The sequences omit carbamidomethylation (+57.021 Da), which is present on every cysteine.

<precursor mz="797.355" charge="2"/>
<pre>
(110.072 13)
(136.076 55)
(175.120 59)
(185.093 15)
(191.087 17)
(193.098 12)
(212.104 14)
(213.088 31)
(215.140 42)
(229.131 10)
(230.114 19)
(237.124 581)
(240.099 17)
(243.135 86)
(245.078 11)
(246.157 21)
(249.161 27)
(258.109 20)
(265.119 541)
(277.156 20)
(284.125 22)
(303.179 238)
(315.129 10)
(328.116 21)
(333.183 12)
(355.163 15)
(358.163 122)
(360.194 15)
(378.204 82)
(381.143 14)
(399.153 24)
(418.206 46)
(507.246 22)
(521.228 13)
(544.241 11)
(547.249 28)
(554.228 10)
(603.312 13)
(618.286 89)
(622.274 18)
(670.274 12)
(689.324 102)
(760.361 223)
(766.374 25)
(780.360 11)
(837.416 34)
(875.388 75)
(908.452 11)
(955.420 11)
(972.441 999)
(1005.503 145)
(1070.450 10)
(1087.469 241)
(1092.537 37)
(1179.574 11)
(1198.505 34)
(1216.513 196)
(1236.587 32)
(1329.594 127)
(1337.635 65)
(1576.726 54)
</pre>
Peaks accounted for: 175.120: y1 | 246.157: y2 | 303.179: y3 | 418.206: y4 | 547.249: y5 | 618.286: y6 | 689.324: y7 | 760.361: y8 | 875.388: y9 | 972.441: y10 | 1087.469: y11 | 544.241: y11++ | 1216.513: y12 | 1329.594: y13 | 265.119: b2 | 378.204: b3 | 507.246: b4 | 622.274: b5 | 229.131: y2-NH3 | 955.420: y10-NH3 | 1070.450: y11-NH3 | 1198.505: y12-H2O | 360.194: b3-H2O | 237.124: a2 | 185.093: int DP-CO | 213.088: int DP | 215.140: int LE-CO | 243.135: int LE | 245.078: int ED | 249.161: int YL-CO | 258.109: int DAA | 277.156: int YL | 284.125: int PDA | 328.116: int DPD | 355.163: int PDAA | 358.163: int LED | 399.153: int DPDA | 521.228: int YLED | 136.076: Imm-Y
Ranking:
* TYLEDPDAAAEDGAR (confidence 99%)
Intensity explained: 88%
Backbone bonds with an ion: 13 of 14
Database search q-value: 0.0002
Species: Streptomyces rimosus
Measured neutral mass: 1592.695 Da
Stretches of unproven order: T1-Y2

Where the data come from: Sample origin: Streptomyces rimosus subsp. rimosus. The sample: material: cells. Enzymatic digestion was performed using trypsin. The experiment used Q Exactive HF as its mass spectrometer. Note that fragments of known charge are reported as if singly charged.